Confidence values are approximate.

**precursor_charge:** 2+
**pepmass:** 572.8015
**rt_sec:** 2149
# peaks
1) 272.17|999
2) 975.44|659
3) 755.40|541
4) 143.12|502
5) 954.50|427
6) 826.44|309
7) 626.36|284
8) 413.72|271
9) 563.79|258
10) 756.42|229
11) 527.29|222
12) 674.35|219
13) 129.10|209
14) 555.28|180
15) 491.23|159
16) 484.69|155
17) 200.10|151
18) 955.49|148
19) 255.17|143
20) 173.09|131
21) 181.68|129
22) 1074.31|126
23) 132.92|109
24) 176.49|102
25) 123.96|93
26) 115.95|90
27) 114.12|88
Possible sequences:
  LRQEVEAQAT, secure
Molecular formula: C47H81N15O18 | Precursor error: +0.0 ppm | Explained intensity: 35% | Cleavages seen: 5 of 9 | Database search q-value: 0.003 | Precursor neutral mass: 1143.588 Da | Specificity: one end was not made by the enzyme | Order not fixed by the main ion series: L1-E4, A9-T10
Assignments: 755.40 = b6, 954.50 = b8, 826.44 = b7, 626.36 = b5, 413.72 = b7(2+), 563.79 = precursor-H2O(2+), 527.29 = b4, 173.09 = y2-H2O

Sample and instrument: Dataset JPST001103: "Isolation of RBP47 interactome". The sample was sourced from Arabidopsis thaliana. Peptides were generated by digestion with trypsin. Data were collected on LTQ Orbitrap.